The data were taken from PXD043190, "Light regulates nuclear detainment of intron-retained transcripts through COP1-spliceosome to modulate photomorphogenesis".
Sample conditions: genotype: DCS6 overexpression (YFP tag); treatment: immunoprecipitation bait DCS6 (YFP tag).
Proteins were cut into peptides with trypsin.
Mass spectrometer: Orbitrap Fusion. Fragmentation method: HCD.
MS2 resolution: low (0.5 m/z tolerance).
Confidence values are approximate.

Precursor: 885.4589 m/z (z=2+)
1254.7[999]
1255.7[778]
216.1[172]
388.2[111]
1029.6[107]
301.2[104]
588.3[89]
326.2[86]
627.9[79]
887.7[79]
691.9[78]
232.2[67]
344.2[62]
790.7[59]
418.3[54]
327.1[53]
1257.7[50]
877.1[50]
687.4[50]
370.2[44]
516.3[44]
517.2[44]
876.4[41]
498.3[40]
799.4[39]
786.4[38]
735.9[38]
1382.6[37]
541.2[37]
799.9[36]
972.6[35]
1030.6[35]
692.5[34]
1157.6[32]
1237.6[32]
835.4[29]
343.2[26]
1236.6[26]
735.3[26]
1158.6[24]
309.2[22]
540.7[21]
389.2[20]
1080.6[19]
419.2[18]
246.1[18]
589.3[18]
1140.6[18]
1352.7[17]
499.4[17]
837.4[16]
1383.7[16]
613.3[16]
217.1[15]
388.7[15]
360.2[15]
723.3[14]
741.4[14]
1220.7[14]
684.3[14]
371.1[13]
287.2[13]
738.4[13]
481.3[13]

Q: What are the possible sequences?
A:
1) TAQSKPQGGEVVAVGEGR (99%)

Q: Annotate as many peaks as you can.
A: {"y13": 1254.7, "y13 13C": 1255.7, "b4": 388.2, "y11": 1029.6, "b3": 301.2, "y6": 588.3, "y14 2+": 691.9, "y2": 232.2, "y3-NH3": 344.2, "y4": 418.3, "y7": 687.4, "b4-H2O": 370.2, "b5": 516.3, "b5-H2O": 498.3, "y16 2+": 799.4, "y8": 786.4, "y14": 1382.6, "y10": 972.6, "y11 13C": 1030.6, "y12": 1157.6, "y13-NH3": 1237.6, "y3-H2O": 343.2, "y12 13C": 1158.6, "y4 13C": 419.2, "y6 13C": 589.3, "b14": 1352.7, "b5-H2O 13C": 499.4, "y14 13C": 1383.7, "b7": 741.4, "b4-H2O 13C": 371.1}

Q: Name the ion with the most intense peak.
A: The peak at m/z 1254.7 is y13: the last 13 residues (PQGGEVVAVGEGR), charge 1+.

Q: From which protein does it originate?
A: 20 kDa chaperonin, chloroplastic (CPN20, O65282), residues 89 to 106.

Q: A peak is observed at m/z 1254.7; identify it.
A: The annotation at m/z 1254.7 is y13, which stands for the last 13 residues (PQGGEVVAVGEGR), charge 1+.